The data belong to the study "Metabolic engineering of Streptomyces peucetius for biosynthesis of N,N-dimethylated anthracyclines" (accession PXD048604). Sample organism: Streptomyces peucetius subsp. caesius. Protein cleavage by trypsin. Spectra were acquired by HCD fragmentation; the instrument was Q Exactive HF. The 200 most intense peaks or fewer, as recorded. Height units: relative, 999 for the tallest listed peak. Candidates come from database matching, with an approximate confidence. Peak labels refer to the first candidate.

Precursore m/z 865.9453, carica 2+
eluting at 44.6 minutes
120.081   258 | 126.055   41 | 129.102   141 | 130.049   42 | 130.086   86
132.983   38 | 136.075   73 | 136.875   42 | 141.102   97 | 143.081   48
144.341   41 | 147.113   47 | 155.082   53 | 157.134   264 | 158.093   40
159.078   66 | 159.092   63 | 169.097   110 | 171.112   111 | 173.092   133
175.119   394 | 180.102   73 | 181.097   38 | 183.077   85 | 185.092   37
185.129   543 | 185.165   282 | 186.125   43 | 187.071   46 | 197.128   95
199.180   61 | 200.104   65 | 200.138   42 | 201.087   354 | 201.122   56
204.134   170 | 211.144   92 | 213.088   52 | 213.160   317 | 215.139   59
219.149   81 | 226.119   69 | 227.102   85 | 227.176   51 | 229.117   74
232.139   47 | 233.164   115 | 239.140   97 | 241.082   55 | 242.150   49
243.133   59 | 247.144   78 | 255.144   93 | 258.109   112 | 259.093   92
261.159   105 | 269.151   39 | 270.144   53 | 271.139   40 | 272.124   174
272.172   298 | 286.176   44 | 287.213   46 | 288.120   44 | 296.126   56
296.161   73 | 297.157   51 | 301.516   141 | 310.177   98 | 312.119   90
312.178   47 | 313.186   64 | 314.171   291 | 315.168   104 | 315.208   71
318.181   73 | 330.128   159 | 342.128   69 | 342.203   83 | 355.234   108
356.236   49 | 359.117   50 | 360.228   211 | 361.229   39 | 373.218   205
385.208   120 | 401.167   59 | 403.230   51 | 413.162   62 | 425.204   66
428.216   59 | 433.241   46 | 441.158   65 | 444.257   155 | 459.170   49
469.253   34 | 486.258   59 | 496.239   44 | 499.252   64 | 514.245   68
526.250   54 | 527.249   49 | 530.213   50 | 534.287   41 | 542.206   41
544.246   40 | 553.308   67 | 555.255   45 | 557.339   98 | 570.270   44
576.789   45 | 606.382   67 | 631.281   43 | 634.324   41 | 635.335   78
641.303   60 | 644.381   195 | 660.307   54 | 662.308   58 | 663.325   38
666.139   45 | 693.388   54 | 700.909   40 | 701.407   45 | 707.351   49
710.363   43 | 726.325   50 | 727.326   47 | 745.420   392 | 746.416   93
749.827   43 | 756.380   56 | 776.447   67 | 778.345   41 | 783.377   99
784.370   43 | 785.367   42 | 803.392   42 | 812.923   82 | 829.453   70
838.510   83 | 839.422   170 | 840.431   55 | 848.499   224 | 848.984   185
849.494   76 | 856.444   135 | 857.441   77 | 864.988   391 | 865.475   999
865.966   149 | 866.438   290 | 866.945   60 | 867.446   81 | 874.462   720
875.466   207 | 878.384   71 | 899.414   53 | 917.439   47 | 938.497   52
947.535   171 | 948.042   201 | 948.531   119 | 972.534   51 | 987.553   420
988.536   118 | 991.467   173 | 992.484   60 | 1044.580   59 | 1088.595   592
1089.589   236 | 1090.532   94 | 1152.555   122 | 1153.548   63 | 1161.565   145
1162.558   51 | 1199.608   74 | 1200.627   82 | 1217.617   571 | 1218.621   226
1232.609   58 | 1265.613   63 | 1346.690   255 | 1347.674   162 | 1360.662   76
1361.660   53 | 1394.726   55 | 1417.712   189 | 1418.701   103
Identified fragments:
- y1, 175.12
- y2, 272.17
- y3, 373.22
- y4, 444.26
- y5, 557.34
- y7, 745.42
- y8, 874.46
- y9, 987.55
- y10, 1088.60
- y12, 1346.69
- y13, 1417.71
- b2, 185.13
- b3, 314.17
- b4, 385.21
- b5, 514.25
- y1-NH3, 158.09
- y2-NH3, 255.14
- y8-H2O, 856.44
- b3-H2O, 296.16
- b5-H2O, 496.24
- b7-H2O, 726.33
- b8-H2O, 839.42
- a2, 157.13
- a3, 286.18
- a5, 486.26
- internal AT-H2O, 155.08
- internal AT, 173.09
- internal AE-H2O, 183.08
- internal TI-H2O, 197.13
- internal AE, 201.09
- internal SL, 201.12
- internal TI, 215.14
- internal EE-H2O, 241.08
- internal IE, 243.13
- internal EE, 259.09
- internal ATP, 270.14
- internal AEA, 272.12
- internal EAE-H2O, 312.12
- internal EAE, 330.13
- internal AEAE, 401.17
- internal EAEE, 459.17
- b7-H2O M+1, 727.33
- b8-H2O M+1, 840.43
- y8-H2O M+1, 857.44
- y8 M+1, 875.47
- y10 M+1, 1089.59
Sequences that fit:
1) LAEAEETIETSLATPR (0.99)
Modifications: none; Formula: C73H123N19O29; Calculated mass: 1729.8734 Da; Cleavages seen: 13 of 15; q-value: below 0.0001; Neutral mass: 1729.876 Da